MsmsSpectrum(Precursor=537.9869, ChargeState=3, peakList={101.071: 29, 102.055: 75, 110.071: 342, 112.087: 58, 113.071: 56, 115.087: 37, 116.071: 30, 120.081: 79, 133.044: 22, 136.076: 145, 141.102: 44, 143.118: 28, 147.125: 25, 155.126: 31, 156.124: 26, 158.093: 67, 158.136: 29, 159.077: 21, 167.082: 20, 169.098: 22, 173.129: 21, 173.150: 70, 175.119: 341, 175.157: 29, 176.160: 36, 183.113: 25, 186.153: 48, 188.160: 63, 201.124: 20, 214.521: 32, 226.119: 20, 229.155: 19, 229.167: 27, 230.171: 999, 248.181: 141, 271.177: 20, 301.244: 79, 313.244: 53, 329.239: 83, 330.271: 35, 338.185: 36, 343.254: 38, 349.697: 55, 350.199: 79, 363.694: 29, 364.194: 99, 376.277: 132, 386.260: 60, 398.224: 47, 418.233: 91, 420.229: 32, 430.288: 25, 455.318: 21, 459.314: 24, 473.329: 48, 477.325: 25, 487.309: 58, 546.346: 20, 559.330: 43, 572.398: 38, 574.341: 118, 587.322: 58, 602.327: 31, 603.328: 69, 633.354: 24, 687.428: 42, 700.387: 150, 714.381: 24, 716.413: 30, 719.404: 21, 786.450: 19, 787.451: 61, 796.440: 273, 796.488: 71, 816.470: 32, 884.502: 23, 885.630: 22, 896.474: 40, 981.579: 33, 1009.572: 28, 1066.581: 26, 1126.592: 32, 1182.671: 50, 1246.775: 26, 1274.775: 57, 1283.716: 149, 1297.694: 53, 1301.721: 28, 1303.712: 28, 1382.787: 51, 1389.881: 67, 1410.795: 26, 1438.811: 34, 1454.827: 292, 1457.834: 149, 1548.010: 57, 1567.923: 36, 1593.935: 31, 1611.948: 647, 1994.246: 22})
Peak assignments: intact tag = 230.171, prec = 1611.948, y(1) = 175.119, y(9) = 1283.716, Imm-Y = 136.076, b(4) = 574.341, b(1) = 329.239, a(1) = 301.244, Imm-E = 102.055, y(4) = 796.488, y(1)-NH3 = 158.093, b(3) = 487.309, Imm-R-NH3 = 112.087, b(8) = 1274.775, y(8) = 1182.671, b(5) = 687.428, y(2) = 338.185, b(6) = 816.470, a(8) = 1246.775, b(2) = 430.288, y(9)-H2O^2+ = 633.354, a(3) = 459.314, a(4) = 546.346
Proposed peptide: (+229.16)-VTGSLETK(+229.16)YR (prob. 99%)
Elemental formula: C66[13C]8H124N16[15N]2O21 | Share of listed intensity explained: 44% | Protein's organism: Homo sapiens | Neutral mass: 1610.939 Da

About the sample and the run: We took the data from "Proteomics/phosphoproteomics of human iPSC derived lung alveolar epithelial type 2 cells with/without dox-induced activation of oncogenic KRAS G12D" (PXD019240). Origin (species): Homo sapiens. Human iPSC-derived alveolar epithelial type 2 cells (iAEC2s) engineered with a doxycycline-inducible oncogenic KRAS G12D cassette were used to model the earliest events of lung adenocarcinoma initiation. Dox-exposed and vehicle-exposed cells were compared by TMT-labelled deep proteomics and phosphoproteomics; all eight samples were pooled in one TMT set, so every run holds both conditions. The proteins had been digested by trypsin. Acquisition was done on Q Exactive HF-X. Note that fragments of known charge are reported as if singly charged.